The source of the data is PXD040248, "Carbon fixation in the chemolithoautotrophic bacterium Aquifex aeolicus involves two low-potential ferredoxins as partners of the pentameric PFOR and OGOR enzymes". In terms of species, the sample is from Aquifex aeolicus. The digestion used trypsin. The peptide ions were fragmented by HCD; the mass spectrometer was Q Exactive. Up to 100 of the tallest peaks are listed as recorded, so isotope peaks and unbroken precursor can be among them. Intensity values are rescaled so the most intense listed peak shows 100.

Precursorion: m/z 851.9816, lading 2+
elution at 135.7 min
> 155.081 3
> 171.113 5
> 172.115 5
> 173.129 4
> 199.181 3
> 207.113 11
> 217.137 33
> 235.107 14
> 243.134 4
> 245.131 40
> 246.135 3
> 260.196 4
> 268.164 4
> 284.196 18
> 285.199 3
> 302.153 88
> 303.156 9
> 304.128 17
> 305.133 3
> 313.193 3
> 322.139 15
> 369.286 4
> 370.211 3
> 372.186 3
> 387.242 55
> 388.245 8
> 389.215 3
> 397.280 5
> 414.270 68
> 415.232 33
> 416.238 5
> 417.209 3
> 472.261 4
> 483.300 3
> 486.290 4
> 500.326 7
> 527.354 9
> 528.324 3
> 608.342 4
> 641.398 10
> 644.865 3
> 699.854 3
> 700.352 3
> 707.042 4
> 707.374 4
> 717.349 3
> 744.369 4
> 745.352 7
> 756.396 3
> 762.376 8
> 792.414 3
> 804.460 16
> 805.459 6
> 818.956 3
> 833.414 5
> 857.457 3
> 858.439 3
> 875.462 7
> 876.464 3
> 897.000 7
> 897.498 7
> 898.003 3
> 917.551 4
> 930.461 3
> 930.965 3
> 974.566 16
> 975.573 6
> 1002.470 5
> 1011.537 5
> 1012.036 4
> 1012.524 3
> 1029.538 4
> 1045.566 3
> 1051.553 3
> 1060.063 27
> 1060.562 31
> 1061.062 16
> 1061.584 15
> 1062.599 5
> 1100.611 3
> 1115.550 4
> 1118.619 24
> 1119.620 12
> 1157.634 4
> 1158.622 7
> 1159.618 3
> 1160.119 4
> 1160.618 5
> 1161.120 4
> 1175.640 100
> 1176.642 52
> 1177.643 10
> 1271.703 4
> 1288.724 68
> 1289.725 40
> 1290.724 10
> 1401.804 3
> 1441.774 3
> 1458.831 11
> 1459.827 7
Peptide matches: {"MLGIIGGSGLYNLPGIK": "very strong"}
Mods: none
Cleavages seen: 12 of 16
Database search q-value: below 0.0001
Peak assignments:
155.081	internal PG
171.113	internal LG
217.137	a2
245.131	b2
246.135	b2 M+1
260.196	y2
268.164	internal LPG
284.196	internal LGI
285.199	internal LGI M+1
302.153	b3
303.156	b3 M+1
387.242	a4
388.245	a4 M+1
397.280	internal LGII
414.270	y4
415.232	b4
416.238	b4 M+1
500.326	a5
527.354	y5
528.324	b5
641.398	y6
644.865	y13++
804.460	y7
805.459	y7 M+1
917.551	y8
974.566	y9
975.573	y9 M+1
1100.611	y11-H2O
1118.619	y11
1119.620	y11 M+1
1157.634	y12-H2O
1158.622	y12-NH3
1159.618	y12-NH3 M+1
1175.640	y12
1176.642	y12 M+1
1177.643	y12 M+2
1288.724	y13
1289.725	y13 M+1
1290.724	y13 M+2
1401.804	y14
1458.831	y15
1459.827	y15 M+1